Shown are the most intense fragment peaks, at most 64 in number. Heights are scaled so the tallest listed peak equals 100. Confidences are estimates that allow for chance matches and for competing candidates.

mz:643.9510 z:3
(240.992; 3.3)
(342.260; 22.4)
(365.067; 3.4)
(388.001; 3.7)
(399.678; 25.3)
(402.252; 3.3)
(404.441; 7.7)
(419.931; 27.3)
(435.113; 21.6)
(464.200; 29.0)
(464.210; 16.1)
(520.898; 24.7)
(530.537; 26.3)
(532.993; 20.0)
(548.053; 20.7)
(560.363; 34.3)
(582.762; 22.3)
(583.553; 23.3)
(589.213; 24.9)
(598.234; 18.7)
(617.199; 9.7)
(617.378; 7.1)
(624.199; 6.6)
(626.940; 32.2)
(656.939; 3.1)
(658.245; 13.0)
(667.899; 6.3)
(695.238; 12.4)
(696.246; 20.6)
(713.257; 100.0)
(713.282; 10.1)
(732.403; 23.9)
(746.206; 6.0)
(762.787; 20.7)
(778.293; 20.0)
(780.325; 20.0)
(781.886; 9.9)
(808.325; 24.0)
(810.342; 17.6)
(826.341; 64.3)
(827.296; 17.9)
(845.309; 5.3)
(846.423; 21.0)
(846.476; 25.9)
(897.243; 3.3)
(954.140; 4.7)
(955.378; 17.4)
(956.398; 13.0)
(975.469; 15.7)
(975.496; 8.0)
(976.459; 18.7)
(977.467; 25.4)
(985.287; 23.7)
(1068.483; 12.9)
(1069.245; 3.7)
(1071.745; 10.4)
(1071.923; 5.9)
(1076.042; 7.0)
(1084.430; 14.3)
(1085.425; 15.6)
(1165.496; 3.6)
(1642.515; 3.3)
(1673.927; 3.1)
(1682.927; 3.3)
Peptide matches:
1) KPEY[Phospho]DLEEDDQEVLK, 90%
Modifications: phosphorylation on Y4 | Elemental formula: C80H125N18O35P | Mass error: +1.0 ppm | Backbone bonds with an ion: 5 of 14 | Taxon: Homo sapiens | Stretches of unproven order: K1-Y4, D9-K15
Labelled peaks: 846.423 y7, 975.469 y8, 598.234 b4, 713.257 b5, 826.341 b6, 955.378 b7, 1084.430 b8, 695.238 b5-H2O, 808.325 b6-H2O, 1085.425 b8 M+1

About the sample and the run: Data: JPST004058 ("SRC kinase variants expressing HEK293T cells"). The sample is from Homo sapiens. Experimental condition: strain: HEK293T; material: cell lysate; extract: TiO2 phosphopeptide enrichment. Proteins were cut into peptides with trypsin.